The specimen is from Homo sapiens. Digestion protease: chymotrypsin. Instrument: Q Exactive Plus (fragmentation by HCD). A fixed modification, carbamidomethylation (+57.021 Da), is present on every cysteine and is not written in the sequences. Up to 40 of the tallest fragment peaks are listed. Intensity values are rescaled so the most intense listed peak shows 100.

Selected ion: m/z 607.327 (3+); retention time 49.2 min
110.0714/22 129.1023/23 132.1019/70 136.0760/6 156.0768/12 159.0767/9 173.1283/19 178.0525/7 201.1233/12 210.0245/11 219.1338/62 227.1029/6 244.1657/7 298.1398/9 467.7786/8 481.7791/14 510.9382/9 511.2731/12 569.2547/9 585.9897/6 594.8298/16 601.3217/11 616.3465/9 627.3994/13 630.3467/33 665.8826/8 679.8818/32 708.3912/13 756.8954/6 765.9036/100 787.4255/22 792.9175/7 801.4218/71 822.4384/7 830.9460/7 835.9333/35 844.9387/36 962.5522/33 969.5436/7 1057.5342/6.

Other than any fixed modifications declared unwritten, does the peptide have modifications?
None to report.

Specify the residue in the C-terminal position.
Leucine or isoleucine [L/I].

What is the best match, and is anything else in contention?
1. KGRVSVPTHPEAVGDASL (confidence 0.99)

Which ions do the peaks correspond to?
- 132.1019: y_1
- 219.1338: y_2
- 627.3994: b_6
- 962.5522: b_9
- 481.7791: b_9++
- 594.8298: b_11++
- 630.3467: b_12++
- 679.8818: b_13++
- 708.3912: b_14++
- 765.9036: b_15++
- 801.4218: b_16++
- 844.9387: b_17++
- 201.1233: y_2-H2O
- 756.8954: b_15-H2O++
- 835.9333: b_17-H2O++
- 601.3217: precursor-H2O+++
- 159.0767: internal AS
- 227.1029: internal PE
- 298.1398: internal PEA
- 569.2547: internal PEAVGD
- 110.0714: immonium H